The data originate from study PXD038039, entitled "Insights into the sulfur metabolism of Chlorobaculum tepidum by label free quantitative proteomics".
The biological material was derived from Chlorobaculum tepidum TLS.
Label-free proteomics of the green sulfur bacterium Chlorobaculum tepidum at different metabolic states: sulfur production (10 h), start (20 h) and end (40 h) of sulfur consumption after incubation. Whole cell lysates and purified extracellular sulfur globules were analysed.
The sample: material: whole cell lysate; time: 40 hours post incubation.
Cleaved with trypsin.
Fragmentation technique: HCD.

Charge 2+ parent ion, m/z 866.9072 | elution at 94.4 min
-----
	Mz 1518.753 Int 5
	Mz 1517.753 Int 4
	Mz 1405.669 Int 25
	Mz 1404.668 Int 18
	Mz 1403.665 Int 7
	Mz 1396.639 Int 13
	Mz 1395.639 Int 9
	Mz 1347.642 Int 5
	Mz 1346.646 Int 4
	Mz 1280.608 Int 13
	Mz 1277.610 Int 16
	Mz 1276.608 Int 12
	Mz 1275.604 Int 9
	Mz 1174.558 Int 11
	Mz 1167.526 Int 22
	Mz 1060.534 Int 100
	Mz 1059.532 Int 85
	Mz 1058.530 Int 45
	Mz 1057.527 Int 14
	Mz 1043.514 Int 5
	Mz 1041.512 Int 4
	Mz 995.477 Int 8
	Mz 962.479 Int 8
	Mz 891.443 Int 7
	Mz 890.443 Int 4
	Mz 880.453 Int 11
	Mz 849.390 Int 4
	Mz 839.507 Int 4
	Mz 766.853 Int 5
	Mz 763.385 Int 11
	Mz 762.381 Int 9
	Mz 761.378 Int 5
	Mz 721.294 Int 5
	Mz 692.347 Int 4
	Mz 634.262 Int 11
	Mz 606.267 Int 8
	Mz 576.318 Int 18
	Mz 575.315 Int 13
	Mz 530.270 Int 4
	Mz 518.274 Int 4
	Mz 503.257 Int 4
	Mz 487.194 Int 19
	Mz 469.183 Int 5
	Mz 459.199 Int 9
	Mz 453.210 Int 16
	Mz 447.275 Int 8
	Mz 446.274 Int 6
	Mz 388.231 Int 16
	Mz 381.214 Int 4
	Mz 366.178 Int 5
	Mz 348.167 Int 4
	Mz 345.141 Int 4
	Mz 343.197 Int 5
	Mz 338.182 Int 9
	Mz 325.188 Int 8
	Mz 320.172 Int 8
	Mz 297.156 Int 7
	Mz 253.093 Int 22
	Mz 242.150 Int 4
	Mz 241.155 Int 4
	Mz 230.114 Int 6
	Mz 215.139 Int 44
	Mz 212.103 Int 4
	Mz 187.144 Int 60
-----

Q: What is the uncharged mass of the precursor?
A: 1731.800 Da, found by subtracting 1.00728 from the m/z and multiplying the difference by 2.

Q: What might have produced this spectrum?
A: SIHDIGDDTYIDVNR
Conf.: 99%
Lower-ranked matches: none

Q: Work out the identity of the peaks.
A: b3-18 320.172; b3 338.182; y3 388.231; b4 453.210; y4 503.257; y6-17 762.381; y13^2 766.853; y7 880.453; y8 995.477; y10 1167.526; y11 1280.608; y12 1395.639; y12 iso1 1396.639

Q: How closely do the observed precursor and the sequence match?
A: A theoretical m/z of 866.9105 puts the error at -3.8 ppm.

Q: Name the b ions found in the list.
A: b3 and b4.

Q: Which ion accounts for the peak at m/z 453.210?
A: That's b4 at m/z 453.210, in other words the first 4 residues (SIHD), charge 1+.